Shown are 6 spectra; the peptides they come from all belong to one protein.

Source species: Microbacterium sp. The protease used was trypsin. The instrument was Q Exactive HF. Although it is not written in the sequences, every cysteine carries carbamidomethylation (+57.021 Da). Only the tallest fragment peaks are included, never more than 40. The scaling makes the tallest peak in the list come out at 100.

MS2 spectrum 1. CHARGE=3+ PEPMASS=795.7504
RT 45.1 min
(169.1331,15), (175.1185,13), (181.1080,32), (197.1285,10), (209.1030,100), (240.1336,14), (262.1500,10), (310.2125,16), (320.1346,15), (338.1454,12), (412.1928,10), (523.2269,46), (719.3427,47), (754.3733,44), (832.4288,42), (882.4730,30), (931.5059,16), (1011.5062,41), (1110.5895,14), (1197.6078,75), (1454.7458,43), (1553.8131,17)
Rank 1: HAEGQPVLVGTVSVEKSEYLSR (confidence 99%)
Fragment annotation:
175.1185,y1
262.1500,y2
754.3733,y6
882.4730,y7
1011.5062,y8
1110.5895,y9
1197.6078,y10
1454.7458,y13
1553.8131,y14
209.1030,b2
338.1454,b3
523.2269,b5
719.3427,b7
832.4288,b8
931.5059,b9
320.1346,b3-H2O
181.1080,a2
169.1331,int PV-CO
197.1285,int PV
310.2125,int PVL

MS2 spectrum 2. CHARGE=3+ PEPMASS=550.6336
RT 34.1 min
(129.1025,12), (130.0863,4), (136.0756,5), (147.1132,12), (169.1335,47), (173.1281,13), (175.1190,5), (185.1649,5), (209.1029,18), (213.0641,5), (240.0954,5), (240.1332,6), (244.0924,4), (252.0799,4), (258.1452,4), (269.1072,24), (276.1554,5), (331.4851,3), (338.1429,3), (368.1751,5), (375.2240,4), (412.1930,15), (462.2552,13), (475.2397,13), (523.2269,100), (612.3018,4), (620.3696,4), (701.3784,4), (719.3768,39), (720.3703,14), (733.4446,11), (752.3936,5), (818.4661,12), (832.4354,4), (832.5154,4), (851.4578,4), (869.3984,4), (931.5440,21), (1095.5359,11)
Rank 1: HAEGQPVLVGTVSVEK (confidence 99%)
Fragment annotation:
147.1132,y1
276.1554,y2
375.2240,y3
462.2552,y4
818.4661,y8
931.5440,y9
209.1029,b2
338.1429,b3
523.2269,b5
832.4354,b8
752.3936,b15++
129.1025,y1-H2O
130.0863,y1-NH3
258.1452,y2-H2O
701.3784,y7-H2O

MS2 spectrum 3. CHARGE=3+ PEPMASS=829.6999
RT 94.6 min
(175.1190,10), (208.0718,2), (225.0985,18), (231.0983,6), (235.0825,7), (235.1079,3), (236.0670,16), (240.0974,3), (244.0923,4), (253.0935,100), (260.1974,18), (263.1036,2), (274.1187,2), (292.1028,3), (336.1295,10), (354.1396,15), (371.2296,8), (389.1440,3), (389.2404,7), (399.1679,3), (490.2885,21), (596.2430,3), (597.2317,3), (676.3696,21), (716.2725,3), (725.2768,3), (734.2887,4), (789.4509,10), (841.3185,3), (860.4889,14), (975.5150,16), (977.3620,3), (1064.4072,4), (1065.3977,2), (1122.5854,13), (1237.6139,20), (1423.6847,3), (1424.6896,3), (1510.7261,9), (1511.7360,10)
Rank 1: DHTGEGHNESWDFDALWTELK (confidence 99%)
Fragment annotation:
260.1974,y2
389.2404,y3
490.2885,y4
676.3696,y5
789.4509,y6
860.4889,y7
975.5150,y8
1122.5854,y9
1237.6139,y10
1423.6847,y11
1510.7261,y12
253.0935,b2
354.1396,b3
597.2317,b6
734.2887,b7
977.3620,b9
1064.4072,b10
371.2296,y3-H2O
235.0825,b2-H2O
336.1295,b3-H2O
716.2725,b7-H2O
841.3185,b15-NH3++
225.0985,a2
231.0983,int TE
235.1079,int DF-CO
244.0923,int NE
263.1036,int DF
274.1187,int SW
389.1440,int SWD
1424.6896,y11 iso1
1511.7360,y12 iso1

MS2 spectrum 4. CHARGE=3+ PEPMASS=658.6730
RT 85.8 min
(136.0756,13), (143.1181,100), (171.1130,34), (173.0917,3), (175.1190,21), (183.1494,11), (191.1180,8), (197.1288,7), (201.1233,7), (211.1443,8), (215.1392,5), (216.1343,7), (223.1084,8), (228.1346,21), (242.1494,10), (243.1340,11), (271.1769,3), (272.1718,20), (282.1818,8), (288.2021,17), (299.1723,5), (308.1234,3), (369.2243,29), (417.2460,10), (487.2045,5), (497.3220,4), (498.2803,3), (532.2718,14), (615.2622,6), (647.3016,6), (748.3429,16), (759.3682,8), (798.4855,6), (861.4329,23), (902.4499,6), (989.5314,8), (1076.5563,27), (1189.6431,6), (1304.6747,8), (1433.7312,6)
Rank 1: AVGALEEDISKLTDDELR (confidence 99%)
Fragment annotation:
175.1190,y1
288.2021,y2
417.2460,y3
532.2718,y4
647.3016,y5
748.3429,y6
861.4329,y7
989.5314,y8
1076.5563,y9
1189.6431,y10
1304.6747,y11
1433.7312,y12
902.4499,y16++
171.1130,b2
228.1346,b3
299.1723,b4
271.1769,y2-NH3
143.1181,a2
197.1288,int LT-H2O
201.1233,int IS
215.1392,int LT
216.1343,int SK
242.1494,int GAL
243.1340,int LE
487.2045,int LEED

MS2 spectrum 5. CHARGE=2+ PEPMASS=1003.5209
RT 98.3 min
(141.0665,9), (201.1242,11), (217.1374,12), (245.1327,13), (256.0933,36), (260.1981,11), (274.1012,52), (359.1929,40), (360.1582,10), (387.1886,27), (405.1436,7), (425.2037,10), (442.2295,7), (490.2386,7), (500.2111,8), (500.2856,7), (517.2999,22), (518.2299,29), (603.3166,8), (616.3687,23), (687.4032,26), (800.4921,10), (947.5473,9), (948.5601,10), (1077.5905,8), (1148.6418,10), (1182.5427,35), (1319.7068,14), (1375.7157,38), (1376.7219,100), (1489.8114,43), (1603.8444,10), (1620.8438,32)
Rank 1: GTDIMLGGNAEFLAVQELK (confidence 99%)
Fragment annotation:
260.1981,y2
517.2999,y4
616.3687,y5
687.4032,y6
800.4921,y7
947.5473,y8
1375.7157,y13
274.1012,b3
387.1886,b4
518.2299,b5
141.0665,b2-H2O
256.0933,b3-H2O
359.1929,a4
217.1374,int IM-CO
245.1327,int IM
360.1582,int DIM

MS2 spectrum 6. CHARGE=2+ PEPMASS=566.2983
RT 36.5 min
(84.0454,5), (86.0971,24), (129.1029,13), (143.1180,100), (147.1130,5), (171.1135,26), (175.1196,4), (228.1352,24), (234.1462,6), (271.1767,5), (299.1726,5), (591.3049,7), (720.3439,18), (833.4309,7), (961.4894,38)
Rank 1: AVGALEEDISK (confidence 99%)
Fragment annotation:
147.1130,y1
234.1462,y2
591.3049,y5
720.3439,y6
833.4309,y7
961.4894,y9
171.1135,b2
228.1352,b3
299.1726,b4
129.1029,y1-H2O
143.1180,a2
271.1767,a4
84.0454,E-H2O immonium
86.0971,L/I immonium

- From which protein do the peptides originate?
  Protein translocase subunit SecA (secA, A0AAJ5V9M0, Microbacterium maritypicum).

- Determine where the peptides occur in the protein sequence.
  AVGALEEDISK (26-36), AVGALEEDISKLTDDELR (26-43), HAEGQPVLVGTVSVEK (428-443), HAEGQPVLVGTVSVEKSEYLSR (428-449), GTDIMLGGNAEFLAVQELK (492-510), DHTGEGHNESWDFDALWTELK (687-707).

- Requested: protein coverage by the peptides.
  That is 80 of 933 residues, so 9%.